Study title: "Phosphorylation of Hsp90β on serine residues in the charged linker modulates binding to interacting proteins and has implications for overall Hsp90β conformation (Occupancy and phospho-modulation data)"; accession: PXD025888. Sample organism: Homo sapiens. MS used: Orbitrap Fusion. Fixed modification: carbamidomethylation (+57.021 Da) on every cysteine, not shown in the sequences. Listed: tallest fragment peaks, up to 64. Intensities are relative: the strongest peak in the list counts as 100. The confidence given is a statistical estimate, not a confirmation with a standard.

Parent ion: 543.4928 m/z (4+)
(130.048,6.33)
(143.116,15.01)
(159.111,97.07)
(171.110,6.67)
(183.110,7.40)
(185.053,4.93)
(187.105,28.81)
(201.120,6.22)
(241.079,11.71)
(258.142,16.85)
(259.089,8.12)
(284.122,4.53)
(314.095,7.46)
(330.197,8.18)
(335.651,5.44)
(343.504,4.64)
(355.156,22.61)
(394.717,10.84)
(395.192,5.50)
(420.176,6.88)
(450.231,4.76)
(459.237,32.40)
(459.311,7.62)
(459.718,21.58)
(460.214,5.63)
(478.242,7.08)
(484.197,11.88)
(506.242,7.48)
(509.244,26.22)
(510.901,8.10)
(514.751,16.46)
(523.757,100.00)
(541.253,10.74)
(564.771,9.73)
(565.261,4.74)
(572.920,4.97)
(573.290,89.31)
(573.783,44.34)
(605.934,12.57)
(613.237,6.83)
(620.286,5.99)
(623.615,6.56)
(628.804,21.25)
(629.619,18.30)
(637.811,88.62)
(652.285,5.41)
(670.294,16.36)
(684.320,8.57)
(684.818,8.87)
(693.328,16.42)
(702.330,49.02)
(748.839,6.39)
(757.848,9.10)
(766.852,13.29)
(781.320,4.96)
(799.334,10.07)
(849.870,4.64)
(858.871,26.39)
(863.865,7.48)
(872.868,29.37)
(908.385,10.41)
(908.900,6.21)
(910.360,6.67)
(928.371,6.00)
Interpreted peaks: y8^2 at 523.757, a2 at 159.111, y9^2 at 573.290, y10^2 at 637.811, y11^2 at 702.330, y9^2+i at 573.783, y7^2 at 459.237, b2 at 187.105, y14-H3PO4^2 at 858.871, y10-H2O^2 at 628.804, b3 at 258.142, y8-H2O^2 at 514.751, y11-H2O^2 at 693.328, b7-H3PO4 at 670.294, int VA-CO at 143.116, y12^2 at 766.852, int EE-H2O at 241.079, y6^2 at 394.717, b6-H3PO4 at 541.253, b8-H3PO4 at 799.334, y12-H2O^2 at 757.848, y5^2 at 330.197, int EE at 259.089, y3 at 459.311, int VA at 171.110, b9-H3PO4 at 928.371, y7-H2O^2 at 450.231
Best candidate: SVAVS[Phospho]DEEEVEEEAERRK - almost certain
Monoisotopic mass: 2169.9427 Da; Precursor mass error: -0.3 ppm; Share of listed intensity explained: 69%; Cleavages seen: 11 of 17; From protein: ATPase MORC2 (MORC2, Q9Y6X9); Residues: 739-756; Species: Homo sapiens; Observed mass: 2169.942 Da; Residues the ladder does not order: S1-V2, V4-D6, A14-E15, R16-K18